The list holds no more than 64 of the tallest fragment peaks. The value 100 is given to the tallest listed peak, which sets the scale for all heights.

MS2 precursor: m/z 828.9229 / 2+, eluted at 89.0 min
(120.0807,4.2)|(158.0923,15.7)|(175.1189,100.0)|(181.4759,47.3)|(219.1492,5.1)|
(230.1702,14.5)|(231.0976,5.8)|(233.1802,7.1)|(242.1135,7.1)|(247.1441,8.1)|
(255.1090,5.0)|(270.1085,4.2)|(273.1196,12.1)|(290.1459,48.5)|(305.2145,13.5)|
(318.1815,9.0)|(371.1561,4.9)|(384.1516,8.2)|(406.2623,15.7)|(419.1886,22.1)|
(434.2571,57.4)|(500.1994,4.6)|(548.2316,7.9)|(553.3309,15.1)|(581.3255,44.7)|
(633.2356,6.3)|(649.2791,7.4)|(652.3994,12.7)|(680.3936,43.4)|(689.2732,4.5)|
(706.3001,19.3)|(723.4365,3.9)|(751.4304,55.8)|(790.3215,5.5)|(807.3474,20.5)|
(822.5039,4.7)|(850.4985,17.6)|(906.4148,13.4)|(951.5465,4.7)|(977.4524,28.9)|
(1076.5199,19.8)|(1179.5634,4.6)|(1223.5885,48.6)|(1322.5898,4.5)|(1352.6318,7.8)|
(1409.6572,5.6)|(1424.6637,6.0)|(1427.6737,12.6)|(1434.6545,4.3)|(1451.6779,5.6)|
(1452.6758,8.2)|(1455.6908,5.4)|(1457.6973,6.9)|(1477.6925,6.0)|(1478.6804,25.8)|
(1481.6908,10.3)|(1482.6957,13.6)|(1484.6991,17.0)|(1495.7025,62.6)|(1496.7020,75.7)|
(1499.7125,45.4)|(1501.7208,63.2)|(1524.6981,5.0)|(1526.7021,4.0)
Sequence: (tmtpro)-EFVAVTGTEEDR - confident
Chemical formula: C65[13C]7H114N16[15N]2O26; Monoisotopic mass: 1655.8327 Da; Precursor error: -0.9 ppm; Cleavages seen: 11 of 11; Species: Mus musculus; Precursor neutral mass: 1655.831 Da; Order not shown by the fragments: none
Peak labels: 120.0807 F immonium, 158.0923 y1-NH3, 175.1189 y1, 219.1492 internal FV-CO, 231.0976 internal TE, 247.1441 internal FV, 273.1196 y2-NH3, 290.1459 y2, 305.2145 cleaved tag, 318.1815 internal FVA, 406.2623 a1, 419.1886 y3, 434.2571 b1, 548.2316 y4, 553.3309 a2, 581.3255 b2, 649.2791 y5, 652.3994 a3, 680.3936 b3, 689.2732 y6-NH3, 706.3001 y6, 723.4365 a4, 751.4304 b4, 790.3215 y7-NH3, 807.3474 y7, 822.5039 a5, 850.4985 b5, 906.4148 y8, 951.5465 b6, 977.4524 y9, 1076.5199 y10, 1223.5885 y11

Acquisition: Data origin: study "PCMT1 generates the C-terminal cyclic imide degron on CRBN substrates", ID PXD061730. Organisms in this study: Homo sapiens and Mus musculus. Proteolysis: trypsin. Measured on Orbitrap Eclipse (HCD).